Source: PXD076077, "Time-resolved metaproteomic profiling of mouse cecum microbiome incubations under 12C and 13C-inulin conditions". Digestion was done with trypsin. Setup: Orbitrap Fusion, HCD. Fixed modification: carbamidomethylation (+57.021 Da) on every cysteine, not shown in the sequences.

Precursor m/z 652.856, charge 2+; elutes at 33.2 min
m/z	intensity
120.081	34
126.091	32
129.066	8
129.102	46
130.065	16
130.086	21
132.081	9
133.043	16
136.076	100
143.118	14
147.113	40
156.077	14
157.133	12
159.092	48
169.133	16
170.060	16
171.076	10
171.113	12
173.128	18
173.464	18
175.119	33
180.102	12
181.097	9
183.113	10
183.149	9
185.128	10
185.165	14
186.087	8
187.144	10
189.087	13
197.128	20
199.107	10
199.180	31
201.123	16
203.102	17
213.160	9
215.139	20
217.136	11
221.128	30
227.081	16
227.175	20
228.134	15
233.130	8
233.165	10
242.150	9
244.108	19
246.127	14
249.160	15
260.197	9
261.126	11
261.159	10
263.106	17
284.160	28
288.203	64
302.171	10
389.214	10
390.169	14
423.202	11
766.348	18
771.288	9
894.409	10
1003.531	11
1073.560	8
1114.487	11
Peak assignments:
147.11: y1 +K
389.21: y3 +NQ
1003.53: y9
189.09: b2 +TS
302.17: b3 +I
129.10: y1-H2O
130.09: y1-NH3
171.08: b2-H2O
284.16: b3-H2O
Call: TSIATDTIINQK
Conf.: 0.90
Modified residues: none
Formula: C55H97N15O21
Bonds covered: 4 of 11
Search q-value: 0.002
Order taken from the database: T1-S2, A4-I9, N10-Q11